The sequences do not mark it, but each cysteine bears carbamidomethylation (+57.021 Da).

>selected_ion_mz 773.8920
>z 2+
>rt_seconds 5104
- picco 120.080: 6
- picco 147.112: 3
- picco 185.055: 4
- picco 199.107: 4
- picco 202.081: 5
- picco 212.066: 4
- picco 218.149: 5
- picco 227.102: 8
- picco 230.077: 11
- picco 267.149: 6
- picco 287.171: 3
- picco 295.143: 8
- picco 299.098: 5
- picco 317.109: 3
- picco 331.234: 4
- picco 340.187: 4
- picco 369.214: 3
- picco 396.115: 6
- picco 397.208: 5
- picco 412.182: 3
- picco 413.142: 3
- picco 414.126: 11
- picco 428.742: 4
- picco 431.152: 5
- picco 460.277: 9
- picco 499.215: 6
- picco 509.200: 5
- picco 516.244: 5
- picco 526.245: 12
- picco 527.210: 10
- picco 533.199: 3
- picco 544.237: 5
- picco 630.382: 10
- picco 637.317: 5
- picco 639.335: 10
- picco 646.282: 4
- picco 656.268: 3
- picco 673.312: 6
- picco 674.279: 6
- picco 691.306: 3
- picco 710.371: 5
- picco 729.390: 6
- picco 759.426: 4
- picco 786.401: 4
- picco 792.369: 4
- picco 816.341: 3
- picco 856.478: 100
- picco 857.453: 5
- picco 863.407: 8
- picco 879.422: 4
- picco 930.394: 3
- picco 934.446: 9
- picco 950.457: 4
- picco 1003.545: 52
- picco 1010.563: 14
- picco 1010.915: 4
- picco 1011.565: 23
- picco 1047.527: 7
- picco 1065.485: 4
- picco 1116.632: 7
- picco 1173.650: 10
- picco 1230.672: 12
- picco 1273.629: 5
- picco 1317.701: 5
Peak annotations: 147.112 y1; 218.149 y2; 331.234 y3; 460.277 y4; 630.382 y6; 759.426 y7; 856.478 y8; 428.742 y8++; 1003.545 y9; 1116.632 y10; 1173.650 y11; 1230.672 y12; 1317.701 y13; 230.077 b2; 317.109 b3; 431.152 b5; 544.237 b6; 691.306 b7; 212.066 b2-H2O; 299.098 b3-H2O; 413.142 b5-H2O; 414.126 b5-NH3; 527.210 b6-NH3; 674.279 b7-NH3; 202.081 a2; 516.244 a6; 199.107 internal-PE-CO; 227.102 internal-PE; 397.208 internal-PEGI; 639.335 internal-PEGIEI; 120.080 imm F
ID: DNSGGLFPEGIEIAK
P(correct): 0.99
Organism: Pisum sativum
Precursor neutral mass: 1545.769 Da
Order not fixed by the main ion series: D1-N2, G10-I11

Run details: In terms of species, the sample is from Lathyrus oleraceus. The study asks how lipids move from the chloroplast envelope to the thylakoid membrane, testing for direct membrane contacts. Pea chloroplast membranes were split into inner envelope and thylakoid fractions and then separated on continuous sucrose gradients. Serial gradient fractions were profiled by proteomics to find proteins enriched in an intermediate-density membrane population. Recorded for this sample: material: chloroplast membrane fraction; extract: sucrose gradient membrane fraction, in-gel tryptic digest. Protein digestion was performed with trypsin. MS/MS acquired on Orbitrap Eclipse.